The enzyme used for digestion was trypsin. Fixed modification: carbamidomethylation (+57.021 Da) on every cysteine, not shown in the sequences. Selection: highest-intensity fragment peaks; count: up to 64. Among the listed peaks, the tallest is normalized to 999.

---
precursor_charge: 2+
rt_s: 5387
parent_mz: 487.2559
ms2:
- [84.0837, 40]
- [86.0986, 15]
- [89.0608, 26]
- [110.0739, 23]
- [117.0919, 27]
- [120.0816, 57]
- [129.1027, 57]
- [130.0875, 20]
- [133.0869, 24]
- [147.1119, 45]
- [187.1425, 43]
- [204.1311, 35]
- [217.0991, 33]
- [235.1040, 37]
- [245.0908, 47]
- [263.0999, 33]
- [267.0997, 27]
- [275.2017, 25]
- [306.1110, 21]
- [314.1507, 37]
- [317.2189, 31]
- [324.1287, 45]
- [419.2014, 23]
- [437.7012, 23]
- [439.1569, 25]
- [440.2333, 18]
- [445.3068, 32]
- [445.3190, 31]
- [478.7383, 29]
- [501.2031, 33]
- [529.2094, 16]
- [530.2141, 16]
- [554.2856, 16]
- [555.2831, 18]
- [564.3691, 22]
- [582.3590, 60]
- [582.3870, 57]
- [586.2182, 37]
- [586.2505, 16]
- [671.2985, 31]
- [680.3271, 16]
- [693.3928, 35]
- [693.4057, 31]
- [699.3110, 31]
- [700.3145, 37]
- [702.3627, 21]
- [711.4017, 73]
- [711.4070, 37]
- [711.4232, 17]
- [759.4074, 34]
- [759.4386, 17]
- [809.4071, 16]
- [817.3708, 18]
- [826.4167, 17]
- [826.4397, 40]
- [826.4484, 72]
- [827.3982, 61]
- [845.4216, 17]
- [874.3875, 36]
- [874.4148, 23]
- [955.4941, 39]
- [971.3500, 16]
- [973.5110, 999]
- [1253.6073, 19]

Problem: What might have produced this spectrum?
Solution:
1. FDEHGLKK: 0.99

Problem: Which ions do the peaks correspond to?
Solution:
m/z 827.3982: b7
m/z 582.3590: y5
m/z 120.0816: immonium F
m/z 129.1027: y1-H2O
m/z 245.0908: b2-H2O
m/z 147.1119: y1
m/z 324.1287: int(EHG)
m/z 826.4397: y7
m/z 711.4070: y6
m/z 235.1040: a2
m/z 586.2182: b5
m/z 263.0999: b2
m/z 501.2031: a4
m/z 693.4057: y6-H2O
m/z 699.3110: b6
m/z 445.3190: y4
m/z 478.7383: parent-NH3^2+
m/z 275.2017: y2
m/z 439.1569: int(DEHG)
m/z 110.0739: immonium H
m/z 130.0875: y1-NH3
m/z 809.4071: b7-H2O
m/z 529.2094: b4
m/z 86.0986: immonium L/I